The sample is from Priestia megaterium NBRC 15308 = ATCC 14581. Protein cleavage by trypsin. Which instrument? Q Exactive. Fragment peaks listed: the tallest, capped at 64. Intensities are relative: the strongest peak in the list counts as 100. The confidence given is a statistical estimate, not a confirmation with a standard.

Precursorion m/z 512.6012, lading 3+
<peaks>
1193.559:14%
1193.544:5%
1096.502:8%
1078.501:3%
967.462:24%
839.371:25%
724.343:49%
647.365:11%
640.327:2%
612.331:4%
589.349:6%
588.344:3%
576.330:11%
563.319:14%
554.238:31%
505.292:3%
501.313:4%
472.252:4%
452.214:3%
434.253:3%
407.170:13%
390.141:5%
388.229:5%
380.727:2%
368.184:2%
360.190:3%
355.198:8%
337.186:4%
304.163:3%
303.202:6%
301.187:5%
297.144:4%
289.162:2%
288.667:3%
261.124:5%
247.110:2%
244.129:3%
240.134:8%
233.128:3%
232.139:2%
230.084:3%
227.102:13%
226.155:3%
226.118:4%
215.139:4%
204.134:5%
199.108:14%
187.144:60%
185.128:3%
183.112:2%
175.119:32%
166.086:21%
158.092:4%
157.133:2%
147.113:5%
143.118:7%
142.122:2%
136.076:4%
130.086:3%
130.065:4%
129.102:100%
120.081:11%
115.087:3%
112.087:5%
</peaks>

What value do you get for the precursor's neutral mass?
Take the m/z, subtract 1.00728, multiply what remains by 3, and you get 1534.782 Da.

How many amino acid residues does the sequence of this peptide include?
A total of 13 residues.

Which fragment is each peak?
175.12 y1 +R, 304.16 y2 +E, 407.17 y3 +C, 554.24 y4 +F, 724.34 y6 +GL, 839.37 y7 +D, 967.46 y8 +K, 1096.50 y9 +E, 1193.56 y10 +P, 215.14 b2 +TL, 158.09 y1-17, 390.14 y3-17, 1078.50 y9-18, 187.14 a2, 199.11 PE-28 internal, 226.16 KP internal, 227.10 PE internal, 244.13 KD internal, 337.19 KPE-18 internal, 355.20 KPE internal, 640.33 PEKDGL internal, 112.09 Imm-R-17, 120.08 Imm-F

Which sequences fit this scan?
TLKPEKDGLFCER [0.99]

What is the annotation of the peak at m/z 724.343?
m/z 724.343 represents y6, namely the last 6 residues (GLFCER), charge 1+.

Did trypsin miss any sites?
Yes, 1: after K6.

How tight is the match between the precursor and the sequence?
Calc. m/z 512.6011, error +0.3 ppm.